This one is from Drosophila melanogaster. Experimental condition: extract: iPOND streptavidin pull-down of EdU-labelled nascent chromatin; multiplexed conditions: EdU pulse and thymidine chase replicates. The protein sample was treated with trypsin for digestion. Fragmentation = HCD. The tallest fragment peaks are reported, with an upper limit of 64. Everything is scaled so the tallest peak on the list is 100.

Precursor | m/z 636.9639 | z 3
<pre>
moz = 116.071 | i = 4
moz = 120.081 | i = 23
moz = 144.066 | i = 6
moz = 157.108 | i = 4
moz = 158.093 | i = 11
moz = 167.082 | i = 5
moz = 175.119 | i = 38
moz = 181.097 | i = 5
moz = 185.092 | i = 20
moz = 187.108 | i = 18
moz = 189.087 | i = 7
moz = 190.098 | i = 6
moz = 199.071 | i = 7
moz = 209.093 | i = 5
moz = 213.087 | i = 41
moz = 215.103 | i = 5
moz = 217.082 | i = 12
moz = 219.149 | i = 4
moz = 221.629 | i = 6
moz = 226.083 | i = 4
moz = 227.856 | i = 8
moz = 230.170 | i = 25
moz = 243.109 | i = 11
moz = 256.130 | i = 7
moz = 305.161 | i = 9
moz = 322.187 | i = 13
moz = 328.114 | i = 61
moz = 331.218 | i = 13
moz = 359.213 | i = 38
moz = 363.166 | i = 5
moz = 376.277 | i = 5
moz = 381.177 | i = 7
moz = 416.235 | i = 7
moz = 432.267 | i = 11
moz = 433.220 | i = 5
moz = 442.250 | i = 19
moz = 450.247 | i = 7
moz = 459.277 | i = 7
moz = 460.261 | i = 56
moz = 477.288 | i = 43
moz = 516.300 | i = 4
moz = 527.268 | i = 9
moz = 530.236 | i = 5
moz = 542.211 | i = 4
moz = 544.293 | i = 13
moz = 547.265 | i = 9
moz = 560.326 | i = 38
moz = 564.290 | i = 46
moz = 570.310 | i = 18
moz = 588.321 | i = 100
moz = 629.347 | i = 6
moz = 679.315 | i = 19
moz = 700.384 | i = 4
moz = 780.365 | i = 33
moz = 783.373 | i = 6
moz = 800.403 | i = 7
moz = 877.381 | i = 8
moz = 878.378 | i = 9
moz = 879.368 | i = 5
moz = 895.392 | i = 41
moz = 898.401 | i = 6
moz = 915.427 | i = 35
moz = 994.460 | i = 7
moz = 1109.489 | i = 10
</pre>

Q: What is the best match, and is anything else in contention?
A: {"[TMT6plex]-ETQPDDVDTDNQFR": "almost certain"}

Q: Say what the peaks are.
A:
m/z 175.119: y1
m/z 322.187: y2
m/z 450.247: y3
m/z 564.290: y4
m/z 679.315: y5
m/z 780.365: y6
m/z 895.392: y7
m/z 994.460: y8
m/z 1109.489: y9
m/z 359.213: b1
m/z 460.261: b2
m/z 588.321: b3
m/z 800.403: b5
m/z 915.427: b6
m/z 157.108: y1-18
m/z 158.093: y1-17
m/z 305.161: y2-17
m/z 433.220: y3-17
m/z 547.265: y4-17
m/z 877.381: y7-18
m/z 442.250: b2-18
m/z 570.310: b3-18
m/z 783.373: b5-17
m/z 898.401: b6-17
m/z 331.218: a1
m/z 432.267: a2
m/z 560.326: a3
m/z 185.092: int(PD-28)
m/z 187.108: int(DV-28)
m/z 189.087: int(DT-28)
m/z 199.071: int(DT-18)
m/z 213.087: int(PD)
m/z 215.103: int(DV)
m/z 217.082: int(DT)
m/z 243.109: int(NQ)
m/z 328.114: int(PDD)
m/z 542.211: int(PDDVD)
m/z 120.081: immonium F
m/z 230.170: tag ion
m/z 878.378: y7-18 M+1

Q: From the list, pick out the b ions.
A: b1, b2, b3, b5 and b6.

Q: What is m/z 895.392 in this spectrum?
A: m/z 895.392 is labelled y7, which refers to the last 7 residues (DTDNQFR), charge 1+.

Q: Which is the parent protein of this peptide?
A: Protein MIX23 (CG15881-RA, B5X542), residues 84 to 97 (shared; other genes: 1).